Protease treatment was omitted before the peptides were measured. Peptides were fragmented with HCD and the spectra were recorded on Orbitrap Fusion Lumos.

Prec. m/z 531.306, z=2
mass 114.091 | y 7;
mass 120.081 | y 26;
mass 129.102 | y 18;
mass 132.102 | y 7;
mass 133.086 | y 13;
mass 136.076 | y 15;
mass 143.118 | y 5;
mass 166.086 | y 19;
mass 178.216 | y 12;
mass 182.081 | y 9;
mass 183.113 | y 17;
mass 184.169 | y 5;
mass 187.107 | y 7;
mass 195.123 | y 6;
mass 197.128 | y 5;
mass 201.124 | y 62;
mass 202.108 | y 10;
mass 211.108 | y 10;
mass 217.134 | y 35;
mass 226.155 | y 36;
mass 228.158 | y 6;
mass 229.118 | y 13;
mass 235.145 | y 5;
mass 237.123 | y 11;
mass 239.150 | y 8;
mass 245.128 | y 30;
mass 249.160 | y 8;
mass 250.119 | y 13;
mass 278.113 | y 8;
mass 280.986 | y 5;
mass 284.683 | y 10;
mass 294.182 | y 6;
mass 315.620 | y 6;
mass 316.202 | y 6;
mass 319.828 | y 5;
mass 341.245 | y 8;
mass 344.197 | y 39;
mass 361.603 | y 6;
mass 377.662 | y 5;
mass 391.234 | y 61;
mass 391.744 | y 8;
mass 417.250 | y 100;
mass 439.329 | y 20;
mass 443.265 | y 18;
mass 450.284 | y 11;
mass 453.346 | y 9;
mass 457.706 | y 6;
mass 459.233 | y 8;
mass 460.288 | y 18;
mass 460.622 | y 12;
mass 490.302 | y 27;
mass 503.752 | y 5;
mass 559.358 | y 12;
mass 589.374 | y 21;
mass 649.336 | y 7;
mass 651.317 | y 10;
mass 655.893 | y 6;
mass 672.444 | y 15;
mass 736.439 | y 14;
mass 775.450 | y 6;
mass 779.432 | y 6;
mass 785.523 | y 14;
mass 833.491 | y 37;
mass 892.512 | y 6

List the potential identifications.
EVPFVVPKF [very strong]

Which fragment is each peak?
120.081 is Imm-F, 166.086 is y_1, 197.128 is int(VP), 201.124 is a_2, 211.108 is b_2-H2O, 217.134 is int(PF-CO), 226.155 is int(PK), 229.118 is b_2, 245.128 is int(PF), 294.182 is y_2, 344.197 is int(VPF), 391.234 is y_3, 417.250 is y_7^2, 443.265 is int(VPFV), 490.302 is y_4, 589.374 is y_5, 736.439 is y_6, 833.491 is y_7

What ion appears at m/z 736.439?
Ion y_6 is the peak at m/z 736.439: the last 6 residues (FVVPKF), charge 1+.